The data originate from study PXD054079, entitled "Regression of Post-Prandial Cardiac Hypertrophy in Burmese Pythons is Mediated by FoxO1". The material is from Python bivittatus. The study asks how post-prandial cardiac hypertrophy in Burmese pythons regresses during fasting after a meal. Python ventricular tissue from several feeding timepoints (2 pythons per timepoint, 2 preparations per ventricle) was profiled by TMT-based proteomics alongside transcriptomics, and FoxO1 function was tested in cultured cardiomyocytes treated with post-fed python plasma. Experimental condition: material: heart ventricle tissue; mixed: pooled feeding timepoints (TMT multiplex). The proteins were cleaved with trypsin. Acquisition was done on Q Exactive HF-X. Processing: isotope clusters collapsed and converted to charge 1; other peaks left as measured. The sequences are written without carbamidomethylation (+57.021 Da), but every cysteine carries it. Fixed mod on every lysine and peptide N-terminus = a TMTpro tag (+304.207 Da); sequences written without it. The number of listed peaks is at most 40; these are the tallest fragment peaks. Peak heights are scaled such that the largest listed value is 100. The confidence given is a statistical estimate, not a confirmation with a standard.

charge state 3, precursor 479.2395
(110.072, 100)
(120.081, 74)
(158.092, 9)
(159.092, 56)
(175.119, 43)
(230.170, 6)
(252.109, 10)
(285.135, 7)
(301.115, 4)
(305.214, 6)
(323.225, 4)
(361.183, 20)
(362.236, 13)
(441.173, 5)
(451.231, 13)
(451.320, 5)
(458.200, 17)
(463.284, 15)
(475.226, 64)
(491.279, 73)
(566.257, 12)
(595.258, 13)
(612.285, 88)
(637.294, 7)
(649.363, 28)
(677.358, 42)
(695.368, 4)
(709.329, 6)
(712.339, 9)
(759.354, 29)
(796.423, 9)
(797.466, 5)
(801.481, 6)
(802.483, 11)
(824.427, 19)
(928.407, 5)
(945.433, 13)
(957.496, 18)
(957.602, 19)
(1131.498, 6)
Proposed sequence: GEWFHNGER, very strong
PTMs: only the fixed ones
Error: +0.1 ppm
Share of listed intensity explained: 85%
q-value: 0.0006
Protein: Obscurin-like protein 1 (OBSL1, A0A9F2R4A6)
Location: 2481-2489
Protein's organism: Python bivittatus
Measured neutral mass: 1434.697 Da
Residues whose order the peaks leave open: G7-E8
Annotated peaks:
* 110.07 = imm. H
* 612.29 = y5
* 120.08 = imm. F
* 491.28 = b2
* 475.23 = y4
* 159.09 = imm. W
* 175.12 = y1
* 677.36 = b3
* 759.35 = y6
* 649.36 = a3
* 361.18 = y3
* 824.43 = b4
* 458.20 = y4-17
* 463.28 = a2
* 362.24 = b1
* 945.43 = y7
* 595.26 = y5-17
* 252.11 = int. HN
* 796.42 = a4
* 158.09 = y1-17
* 285.14 = int. FH
* 305.21 = whole tag
* 928.41 = y7-17
* 301.12 = int. NGE